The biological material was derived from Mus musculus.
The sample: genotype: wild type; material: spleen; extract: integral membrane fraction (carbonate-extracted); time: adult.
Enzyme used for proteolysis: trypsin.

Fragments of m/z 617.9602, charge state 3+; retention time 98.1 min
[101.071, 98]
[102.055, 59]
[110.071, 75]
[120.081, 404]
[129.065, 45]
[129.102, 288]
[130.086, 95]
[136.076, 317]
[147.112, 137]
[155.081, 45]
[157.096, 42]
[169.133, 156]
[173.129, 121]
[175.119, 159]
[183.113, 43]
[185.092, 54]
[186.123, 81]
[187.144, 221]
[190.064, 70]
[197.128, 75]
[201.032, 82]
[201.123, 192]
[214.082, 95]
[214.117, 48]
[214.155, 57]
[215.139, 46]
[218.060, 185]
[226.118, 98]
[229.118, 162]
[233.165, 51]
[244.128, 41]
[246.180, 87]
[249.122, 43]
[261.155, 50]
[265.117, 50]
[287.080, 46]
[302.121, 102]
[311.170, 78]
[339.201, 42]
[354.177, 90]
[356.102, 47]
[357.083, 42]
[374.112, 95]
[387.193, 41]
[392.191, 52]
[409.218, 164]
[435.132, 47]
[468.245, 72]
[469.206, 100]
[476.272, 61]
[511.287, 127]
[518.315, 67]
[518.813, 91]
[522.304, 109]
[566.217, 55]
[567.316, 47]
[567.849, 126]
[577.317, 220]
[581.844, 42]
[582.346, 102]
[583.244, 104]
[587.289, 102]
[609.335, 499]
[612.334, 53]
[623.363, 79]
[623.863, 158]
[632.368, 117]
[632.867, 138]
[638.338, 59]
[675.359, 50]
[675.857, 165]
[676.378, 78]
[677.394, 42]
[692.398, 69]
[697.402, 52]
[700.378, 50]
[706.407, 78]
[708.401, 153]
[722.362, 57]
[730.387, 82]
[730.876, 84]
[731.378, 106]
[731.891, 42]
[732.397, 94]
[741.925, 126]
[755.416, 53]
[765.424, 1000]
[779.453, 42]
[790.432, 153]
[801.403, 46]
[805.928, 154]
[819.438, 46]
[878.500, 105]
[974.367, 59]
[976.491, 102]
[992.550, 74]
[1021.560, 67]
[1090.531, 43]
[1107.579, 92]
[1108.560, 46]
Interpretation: GC(cam)SSPGAQDNIGVSIFSR - high, 99%
Precursor error: +0.4 ppm; Share of listed intensity explained: 38%; Bond coverage: 11 of 17; Protein: CD177 antigen (Cd177, Q8R2S8); Residues: 644-661; Organism: Mus musculus; Neutral mass: 1850.859 Da; Order not shown by the fragments: G1-C2, P5-Q8, F16-S17
Annotated peaks: 101.071 is immonium Q, 120.081 is immonium F, 175.119 is y(1), 190.064 is a(2), 218.060 is b(2), 226.118 is PGA internal, 244.128 is GVS internal, 287.080 is b(3)-H2O, 354.177 is PGAQ internal, 374.112 is b(4)-H2O, 392.191 is y(3)-NH3, 409.218 is y(3), 469.206 is PGAQD internal, 522.304 is y(4), 583.244 is PGAQDN internal, 609.335 is y(5), 708.401 is y(6), 722.362 is y(14)-NH3^2, 730.876 is y(14)^2, 731.378 is y(14)^2 13C, 765.424 is y(7), 878.500 is y(8), 974.367 is b(10), 992.550 is y(9), 1107.579 is y(10)
Another precursor seems to contribute: RAPFDLFENK, 2+, precursor 618.82. Ions: 147.112 is y(1), 261.155 is y(2), 587.289 is b(5), 700.378 is b(6), 976.491 is b(8), 1090.531 is b(9)